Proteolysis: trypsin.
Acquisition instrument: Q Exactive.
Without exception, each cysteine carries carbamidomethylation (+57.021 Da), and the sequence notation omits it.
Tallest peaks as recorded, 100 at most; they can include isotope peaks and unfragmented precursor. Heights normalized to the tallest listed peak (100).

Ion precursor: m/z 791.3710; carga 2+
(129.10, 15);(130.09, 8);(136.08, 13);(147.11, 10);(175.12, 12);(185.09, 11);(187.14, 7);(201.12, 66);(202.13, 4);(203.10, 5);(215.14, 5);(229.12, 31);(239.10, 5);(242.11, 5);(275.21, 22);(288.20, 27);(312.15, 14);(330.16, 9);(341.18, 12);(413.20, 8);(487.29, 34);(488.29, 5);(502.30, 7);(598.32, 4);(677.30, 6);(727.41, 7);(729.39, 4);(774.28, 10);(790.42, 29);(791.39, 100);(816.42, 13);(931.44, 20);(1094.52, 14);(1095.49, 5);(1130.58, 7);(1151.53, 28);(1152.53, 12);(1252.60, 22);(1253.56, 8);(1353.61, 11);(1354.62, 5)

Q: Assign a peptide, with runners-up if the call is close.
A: DLTTGYDSNQPDKK
How sure: near certain, 99%

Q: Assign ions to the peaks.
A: y1 +K at 147.11, y2 +K at 275.21, y4 +PD at 487.29, y6 +NQ at 729.39, y7 +S at 816.42, y8 +D at 931.44, y9 +Y at 1094.52, y10 +G at 1151.53, y11 +T at 1252.60, y12 +T at 1353.61, b2 +DL at 229.12, b3 +T at 330.16, y1-H2O at 129.10, y1-NH3 at 130.09, y5-NH3 at 598.32, b3-H2O at 312.15, b4-H2O at 413.20, a2 at 201.12, int. TT-H2O at 185.09, int. LT-CO at 187.14, int. TT at 203.10, int. LT at 215.14, int. PDK at 341.18, immonium Y at 136.08, a2 M+1 at 202.13, y4 M+1 at 488.29, y10 M+1 at 1152.53, y12 M+1 at 1354.62